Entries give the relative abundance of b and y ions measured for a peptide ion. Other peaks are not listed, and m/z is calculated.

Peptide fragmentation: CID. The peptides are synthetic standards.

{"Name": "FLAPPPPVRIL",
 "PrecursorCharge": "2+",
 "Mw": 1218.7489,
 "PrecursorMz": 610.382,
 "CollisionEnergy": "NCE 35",
 "msms": [[444.787,999,"y8²⁺"],[480.305,191,"y9²⁺"],[888.567,70,"y8"],[396.261,54,"y7²⁺"],[791.514,43,"y7"],[347.734,38,"y6²⁺"],[261.160,27,"b2"],[332.197,27,"b3"],[544.834,27,"b10²⁺"],[694.461,20,"y6"],[959.604,17,"y9"],[429.250,9,"b4"],[401.287,8,"y3"],[975.577,7,"b9"],[819.476,5,"b8"],[597.408,5,"y5"],[245.186,4,"y2"],[526.302,4,"b5"],[488.292,3,"b9²⁺"],[623.355,2,"b6"],[1088.661,1,"b10"],[536.847,1,"y10²⁺"],[299.208,1,"y5²⁺"],[720.408,1,"b7"],[500.355,1,"y4"],[1072.688,1,"y10"]]}

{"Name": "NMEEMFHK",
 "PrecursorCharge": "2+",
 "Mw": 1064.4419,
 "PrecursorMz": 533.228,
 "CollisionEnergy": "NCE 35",
 "msms": [[820.366,999,"y6"],[691.323,372,"y5"],[476.207,363,"y7²⁺"],[246.091,200,"b2"],[919.344,157,"b7"],[375.133,143,"b3"],[562.281,135,"y4"],[504.176,130,"b4"],[431.240,101,"y3"],[284.172,47,"y2"],[410.687,38,"y6²⁺"],[635.216,35,"b5"],[951.406,33,"y7"],[782.285,30,"b6"],[460.175,20,"b7²⁺"],[346.165,5,"y5²⁺"]]}

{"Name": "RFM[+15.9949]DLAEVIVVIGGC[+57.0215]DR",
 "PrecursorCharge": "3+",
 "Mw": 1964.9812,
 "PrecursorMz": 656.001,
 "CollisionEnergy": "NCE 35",
 "msms": [[730.403,999,"b13²⁺"],[645.350,668,"b11²⁺"],[564.219,626,"y5"],[701.892,563,"b12²⁺"],[507.198,494,"y4"],[595.816,398,"b10²⁺"],[644.340,229,"y12²⁺"],[677.304,133,"y6"],[758.913,128,"b14²⁺"],[546.281,124,"b9²⁺"],[776.372,103,"y7"],[875.440,101,"y8"],[896.442,88,"b16²⁺"],[838.929,71,"b15²⁺"],[566.239,64,"b4"],[450.177,63,"y3"],[679.323,48,"b5"],[544.300,35,"y10²⁺"],[978.471,35,"b8"],[489.739,34,"b8²⁺"],[879.403,33,"b7"],[700.882,33,"y13²⁺"],[750.360,33,"b6"],[1091.555,29,"b9"],[451.212,26,"b3"],[831.913,22,"y15²⁺"],[438.224,22,"y8²⁺"],[440.205,19,"b7²⁺"],[290.146,19,"y2"],[905.447,18,"y16²⁺"],[340.165,15,"b5²⁺"],[375.684,14,"b6²⁺"],[1190.624,14,"b10"],[339.155,9,"y6²⁺"],[304.177,8,"b2"],[988.524,8,"y9"],[226.110,8,"b3²⁺"],[1289.692,7,"b11"],[254.103,6,"y4²⁺"],[1087.593,2,"y10"],[1216.635,2,"y11"],[1515.784,2,"y14"],[1287.673,1,"y12"],[1516.819,1,"b14"]]}

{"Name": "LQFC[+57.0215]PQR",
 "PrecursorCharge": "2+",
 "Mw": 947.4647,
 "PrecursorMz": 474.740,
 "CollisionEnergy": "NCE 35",
 "msms": [[707.329,999,"y5"],[242.150,361,"b2"],[400.230,170,"y3"],[560.261,157,"y4"],[549.249,76,"b4"],[389.218,74,"b3"],[418.198,67,"y6²⁺"],[774.360,24,"b6"],[354.168,17,"y5²⁺"],[175.119,17,"y1"],[835.388,9,"y6"],[303.178,5,"y2"],[646.302,3,"b5"]]}

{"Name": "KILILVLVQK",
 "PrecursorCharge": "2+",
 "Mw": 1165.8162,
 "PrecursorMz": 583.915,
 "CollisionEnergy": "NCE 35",
 "msms": [[1038.729,999,"y9"],[680.507,991,"b6"],[487.324,899,"y4"],[699.476,658,"y6"],[925.644,626,"y8"],[519.868,465,"y9²⁺"],[812.560,458,"y7"],[468.354,401,"b4"],[793.591,336,"b7"],[1020.718,271,"b9"],[374.240,244,"y3"],[463.326,222,"y8²⁺"],[892.659,186,"b8"],[355.270,184,"b3"],[242.186,179,"b2"],[275.171,135,"y2"],[350.242,135,"y6²⁺"],[397.299,128,"b7²⁺"],[446.833,106,"b8²⁺"],[291.223,39,"b5²⁺"],[586.392,19,"y5"]]}

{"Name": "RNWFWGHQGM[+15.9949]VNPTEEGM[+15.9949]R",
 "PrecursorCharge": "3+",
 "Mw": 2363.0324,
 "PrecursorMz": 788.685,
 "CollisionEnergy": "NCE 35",
 "msms": [[765.346,999,"b12²⁺"],[835.361,714,"y7"],[984.459,653,"b7"],[708.325,548,"b11²⁺"],[949.404,527,"y8"],[658.791,371,"b10²⁺"],[585.273,360,"b9²⁺"],[556.762,255,"b8²⁺"],[847.400,232,"b6"],[759.327,214,"y13²⁺"],[604.299,211,"b4"],[1048.473,192,"y9"],[508.218,191,"y4"],[1252.530,169,"y11"],[626.768,152,"y11²⁺"],[598.258,150,"y10²⁺"],[738.309,144,"y6"],[993.439,142,"b16²⁺"],[379.176,139,"y3"],[1095.468,134,"b18²⁺"],[637.261,129,"y5"],[492.733,118,"b7²⁺"],[457.231,117,"b3"],[928.918,85,"b15²⁺"],[813.873,68,"b13²⁺"],[1316.574,67,"b10"],[475.206,60,"y8²⁺"],[864.397,60,"b14²⁺"],[1195.508,56,"y10"],[1380.588,50,"y12"],[1529.686,44,"b12"],[1104.473,39,"y18²⁺"],[954.412,36,"y16²⁺"],[424.204,36,"b6²⁺"],[271.151,32,"b2"],[1112.517,31,"b8"],[1169.539,28,"b9"],[418.184,27,"y7²⁺"],[254.613,17,"y4²⁺"],[322.154,17,"y2"],[319.134,3,"y5²⁺"]]}

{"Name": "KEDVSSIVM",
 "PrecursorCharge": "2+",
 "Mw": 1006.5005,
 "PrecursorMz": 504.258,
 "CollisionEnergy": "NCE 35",
 "msms": [[858.457,999,"b8"],[429.732,835,"b8²⁺"],[759.388,656,"b7"],[249.127,256,"y2"],[150.058,164,"y1"],[472.240,162,"b4"],[380.198,130,"b7²⁺"],[536.275,78,"y5"],[559.272,47,"b5"],[646.304,38,"b6"],[449.243,37,"y4"],[362.211,17,"y3"],[373.172,13,"b3"],[635.343,9,"y6"],[258.145,6,"b2"],[280.140,5,"b5²⁺"],[750.370,4,"y7"],[323.656,2,"b6²⁺"],[879.413,1,"y8"]]}

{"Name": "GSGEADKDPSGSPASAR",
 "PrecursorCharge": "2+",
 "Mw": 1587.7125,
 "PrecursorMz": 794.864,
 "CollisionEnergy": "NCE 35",
 "msms": [[829.416,999,"y9"],[760.311,436,"b8"],[944.396,261,"b10"],[944.443,261,"y10"],[1072.538,103,"y11"],[645.284,93,"b7"],[645.331,93,"y7"],[501.212,78,"b11²⁺"],[501.278,78,"y5"],[629.805,62,"y13²⁺"],[517.189,45,"b6"],[1187.565,43,"y12"],[1088.449,42,"b12"],[536.773,39,"y11²⁺"],[722.837,32,"y15²⁺"],[732.363,26,"y8"],[588.310,22,"y6"],[1258.602,20,"y13"],[594.286,17,"y12²⁺"],[1001.417,13,"b11"],[1414.608,12,"b16"],[766.353,11,"y16²⁺"],[402.162,10,"b5"],[333.188,9,"y3"],[1256.539,9,"b14"],[694.326,8,"y14²⁺"],[331.125,7,"b4"],[857.364,5,"b9"],[246.156,4,"y2"],[415.212,4,"y9²⁺"],[404.225,4,"y4"],[1343.571,3,"b15"],[707.808,2,"b16²⁺"],[1185.502,2,"b13"],[672.289,1,"b15²⁺"],[1387.645,1,"y14"],[429.185,1,"b9²⁺"],[1444.666,1,"y15"],[593.255,1,"b13²⁺"]]}

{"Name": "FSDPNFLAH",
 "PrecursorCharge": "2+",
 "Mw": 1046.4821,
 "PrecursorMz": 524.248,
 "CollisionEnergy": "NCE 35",
 "msms": [[698.362,999,"y6"],[813.389,708,"y7"],[350.135,381,"b3"],[407.198,314,"y7²⁺"],[235.108,244,"b2"],[900.421,151,"y8"],[340.198,98,"y3"],[892.420,68,"b8"],[708.299,66,"b6"],[601.309,50,"y5"],[487.266,48,"y4"],[227.114,45,"y2"],[156.077,42,"y1"],[821.383,42,"b7"],[447.187,27,"b4"],[561.230,19,"b5"],[450.714,14,"y8²⁺"],[301.158,7,"y5²⁺"],[244.137,1,"y4²⁺"]]}

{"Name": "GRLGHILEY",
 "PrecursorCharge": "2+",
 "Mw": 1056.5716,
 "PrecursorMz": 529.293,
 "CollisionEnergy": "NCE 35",
 "msms": [[438.756,999,"b8²⁺"],[747.462,275,"b7"],[374.235,240,"b7²⁺"],[634.378,217,"b6"],[521.294,133,"b5"],[317.693,129,"b6²⁺"],[876.505,41,"b8"],[424.208,40,"y3"],[182.081,35,"y1"],[311.124,32,"y2"],[261.151,13,"b5²⁺"],[384.235,11,"b4"],[844.456,11,"y7"],[674.351,10,"y5"],[214.130,9,"b2"],[537.292,5,"y4"],[327.214,4,"b3"],[731.372,3,"y6"],[366.190,1,"y6²⁺"],[422.732,1,"y7²⁺"],[500.782,1,"y8²⁺"],[1000.557,1,"y8"],[192.621,1,"b4²⁺"]]}

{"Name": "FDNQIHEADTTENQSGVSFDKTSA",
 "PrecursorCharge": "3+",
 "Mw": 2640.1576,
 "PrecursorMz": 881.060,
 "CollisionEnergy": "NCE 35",
 "msms": [[1233.046,999,"b22²⁺"],[943.911,958,"b17²⁺"],[943.916,958,"y18²⁺"],[755.347,925,"b6"],[755.357,925,"y7"],[822.350,899,"b14²⁺"],[1182.522,471,"b21²⁺"],[1118.475,412,"b20²⁺"],[998.479,384,"y10"],[911.447,301,"y9"],[854.425,295,"y8"],[987.427,272,"b18²⁺"],[668.325,228,"y6"],[701.299,214,"b12²⁺"],[786.363,203,"y15²⁺"],[865.866,201,"b15²⁺"],[758.321,194,"b13²⁺"],[1070.454,156,"b9"],[521.257,142,"y5"],[1012.446,123,"y19²⁺"],[735.839,122,"y14²⁺"],[1240.580,121,"y12"],[1060.961,116,"b19²⁺"],[1401.592,103,"b12"],[620.794,102,"y12²⁺"],[1126.537,99,"y11"],[894.377,84,"b16²⁺"],[955.427,73,"b8"],[478.217,68,"b8²⁺"],[406.230,63,"y4"],[1171.501,62,"b10"],[1276.562,56,"b23²⁺"],[685.315,51,"y13²⁺"],[1068.988,50,"y20²⁺"],[1247.552,39,"y23²⁺"],[618.288,38,"b5"],[278.135,34,"y3"],[1369.623,33,"y13"],[1272.549,33,"b11"],[1515.635,33,"b13"],[1190.038,26,"y22²⁺"],[884.390,24,"b7"],[535.731,23,"b9²⁺"],[563.772,22,"y11²⁺"],[586.254,19,"b10²⁺"],[499.743,19,"y10²⁺"],[1470.671,18,"y14"],[378.177,16,"b6²⁺"],[378.182,16,"y7²⁺"],[505.204,13,"b4"],[1643.693,10,"b14"],[263.103,6,"b2"],[261.132,5,"y5²⁺"],[1757.782,5,"y17"],[1886.815,5,"b17"],[1886.825,5,"y18"]]}

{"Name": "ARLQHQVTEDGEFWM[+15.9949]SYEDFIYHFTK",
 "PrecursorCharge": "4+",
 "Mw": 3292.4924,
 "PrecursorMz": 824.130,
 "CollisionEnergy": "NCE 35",
 "msms": [[808.435,999,"y6"],[756.365,440,"b13²⁺"],[1231.020,424,"y19²⁺"],[682.831,279,"b12²⁺"],[1115.975,275,"y17²⁺"],[695.351,275,"y5"],[417.241,267,"b7²⁺"],[367.706,250,"b6²⁺"],[1058.461,237,"y16²⁺"],[589.799,235,"b10²⁺"],[606.347,230,"b5"],[849.405,228,"b14²⁺"],[1280.554,224,"y20²⁺"],[798.856,222,"y12²⁺"],[1199.573,198,"y9"],[965.429,182,"y14²⁺"],[734.406,178,"b6"],[1170.005,171,"b19²⁺"],[1180.496,166,"y18²⁺"],[532.286,155,"b9²⁺"],[532.288,155,"y4"],[1112.492,148,"b18²⁺"],[966.439,138,"b16²⁺"],[1070.531,138,"y8"],[891.895,135,"y13²⁺"],[955.504,121,"y7"],[780.339,120,"b19³⁺"],[1049.803,113,"b25³⁺"],[1016.120,105,"b24³⁺"],[1243.540,105,"b20²⁺"],[833.474,103,"b7"],[744.319,101,"y17³⁺"],[1022.792,100,"y24³⁺"],[725.338,98,"y11²⁺"],[1300.082,96,"b21²⁺"],[618.310,95,"b11²⁺"],[469.288,90,"b4"],[921.411,83,"b22³⁺"],[922.923,81,"b15²⁺"],[467.764,79,"b8²⁺"],[787.333,78,"y18³⁺"],[312.179,77,"b8³⁺"],[942.411,71,"y22³⁺"],[478.255,70,"y7²⁺"],[934.522,68,"b8"],[615.618,67,"b15³⁺"],[1029.951,63,"y15²⁺"],[1235.613,55,"b11"],[395.229,51,"y3"],[1063.564,49,"b9"],[566.606,46,"b14³⁺"],[644.628,43,"b16³⁺"],[1178.591,43,"b10"],[1449.668,42,"y11"],[1364.655,42,"b12"],[698.983,40,"b17³⁺"],[404.721,34,"y6²⁺"],[535.769,31,"y8²⁺"],[686.970,30,"y15³⁺"],[681.822,30,"y10²⁺"],[303.677,28,"b5²⁺"],[1381.613,27,"b22²⁺"],[1344.584,26,"y21²⁺"],[454.884,26,"y10³⁺"],[393.535,25,"b10³⁺"],[341.230,25,"b3"],[1362.636,24,"y10"],[319.173,24,"y7³⁺"],[829.362,23,"b20³⁺"],[483.894,23,"y11³⁺"],[348.179,22,"y5²⁺"],[600.290,20,"y9²⁺"],[1596.704,18,"y12"],[270.150,17,"y6³⁺"],[504.579,15,"b13³⁺"],[357.515,14,"y8³⁺"],[412.542,14,"b11³⁺"],[248.160,13,"y2"],[1511.724,10,"b13"],[455.557,9,"b12³⁺"],[400.529,7,"y9³⁺"],[278.496,7,"b7³⁺"],[355.193,6,"b9³⁺"],[1782.783,6,"y13"],[594.933,5,"y13³⁺"],[235.148,3,"b4²⁺"],[1533.684,3,"y24²⁺"],[1844.839,3,"b15"],[1523.677,1,"b24²⁺"],[232.455,1,"y5³⁺"]]}

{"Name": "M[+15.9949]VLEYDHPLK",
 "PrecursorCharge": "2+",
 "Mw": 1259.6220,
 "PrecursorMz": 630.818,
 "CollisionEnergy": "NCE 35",
 "msms": [[1014.525,999,"y8"],[901.441,765,"y7"],[772.399,526,"y6"],[360.195,424,"b3"],[357.250,388,"y3"],[609.336,376,"y5"],[904.387,279,"b7"],[494.309,267,"y4"],[247.111,265,"b2"],[507.766,253,"y8²⁺"],[489.238,162,"b4"],[1114.524,158,"b9"],[767.328,146,"b6"],[1113.594,62,"y9"],[557.301,61,"y9²⁺"],[652.301,50,"b5"],[260.197,44,"y2"],[501.223,29,"b8²⁺"],[1001.440,20,"b8"],[451.224,19,"y7²⁺"],[386.703,9,"y6²⁺"],[452.697,3,"b7²⁺"]]}

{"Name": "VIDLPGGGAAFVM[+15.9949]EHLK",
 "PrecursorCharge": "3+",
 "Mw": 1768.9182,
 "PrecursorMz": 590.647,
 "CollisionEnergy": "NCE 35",
 "msms": [[779.390,999,"y15²⁺"],[665.335,458,"y13²⁺"],[780.425,358,"b9"],[328.187,87,"b3"],[721.877,74,"y14²⁺"],[441.271,68,"b4"],[213.160,60,"b2"],[835.932,42,"y16²⁺"],[616.808,11,"y12²⁺"],[772.402,5,"y6"],[538.324,4,"b5"],[812.414,4,"b16²⁺"],[919.471,3,"y7"],[673.334,3,"y5"],[260.197,3,"y2"],[460.239,2,"y7²⁺"],[755.872,2,"b15²⁺"],[990.508,2,"y8"],[526.298,2,"y4"],[199.132,2,"y3²⁺"],[495.758,1,"y8²⁺"],[851.462,1,"b10"],[397.256,1,"y3"],[531.276,1,"y9²⁺"],[652.366,1,"b7"],[386.705,1,"y6²⁺"],[1061.545,1,"y9"],[1329.662,1,"y13"]]}